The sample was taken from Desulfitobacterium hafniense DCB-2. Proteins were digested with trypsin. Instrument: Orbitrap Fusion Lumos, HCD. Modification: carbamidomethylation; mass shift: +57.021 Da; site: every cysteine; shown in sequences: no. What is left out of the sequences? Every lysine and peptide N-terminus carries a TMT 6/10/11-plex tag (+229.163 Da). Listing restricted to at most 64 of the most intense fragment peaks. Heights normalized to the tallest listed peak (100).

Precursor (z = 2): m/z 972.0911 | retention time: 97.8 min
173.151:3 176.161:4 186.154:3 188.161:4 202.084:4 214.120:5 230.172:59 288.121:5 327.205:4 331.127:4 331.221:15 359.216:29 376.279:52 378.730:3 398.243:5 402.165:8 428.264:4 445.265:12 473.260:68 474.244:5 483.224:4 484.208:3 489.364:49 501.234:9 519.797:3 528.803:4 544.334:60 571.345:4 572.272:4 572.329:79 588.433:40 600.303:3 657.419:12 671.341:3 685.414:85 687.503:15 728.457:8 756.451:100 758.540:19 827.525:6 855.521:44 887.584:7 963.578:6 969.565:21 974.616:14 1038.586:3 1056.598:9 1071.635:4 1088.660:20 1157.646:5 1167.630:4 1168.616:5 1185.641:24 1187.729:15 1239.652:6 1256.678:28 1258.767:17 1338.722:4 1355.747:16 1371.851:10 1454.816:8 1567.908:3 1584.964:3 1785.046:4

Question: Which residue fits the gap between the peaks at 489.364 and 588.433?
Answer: A difference of 99.069 is observed; it matches valine (V), residue mass 99.068.

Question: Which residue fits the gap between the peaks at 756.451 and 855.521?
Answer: The gap equals 99.070 and corresponds to valine (V), which has a residue mass of 99.068.

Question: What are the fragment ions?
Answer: 376.279 y(1) +K; 489.364 y(2) +L; 588.433 y(3) +V; 687.503 y(4) +V; 758.540 y(5) +A; 887.584 y(6) +E; 974.616 y(7) +S; 1088.660 y(8) +N; 1187.729 y(9) +V; 1258.767 y(10) +A; 1371.851 y(11) +L; 1584.964 y(13) +NV; 359.216 b(1) +E; 473.260 b(2) +N; 572.329 b(3) +V; 685.414 b(4) +L; 756.451 b(5) +A; 855.521 b(6) +V; 969.565 b(7) +N; 1056.598 b(8) +S; 1185.641 b(9) +E; 1256.678 b(10) +A; 1355.747 b(11) +V; 1454.816 b(12) +V; 1567.908 b(13) +L; 1071.635 y(8)-NH3; 1038.586 b(8)-H2O; 1167.630 b(9)-H2O; 1168.616 b(9)-NH3; 1239.652 b(10)-NH3; 1338.722 b(11)-NH3; 331.221 a(1); 445.265 a(2); 544.334 a(3); 657.419 a(4); 728.457 a(5); 827.525 a(6); 1157.646 a(9); 963.578 prec-NH3^2+; 202.084 int NS; 214.120 int NV; 288.121 int SEA; 327.205 int NVL; 331.127 int NSE; 398.243 int NVLA; 402.165 int NSEA; 230.172 whole tag

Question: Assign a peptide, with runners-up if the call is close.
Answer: ENVLAVNSEAVVLK, probability 0.99

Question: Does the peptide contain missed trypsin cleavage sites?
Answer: No.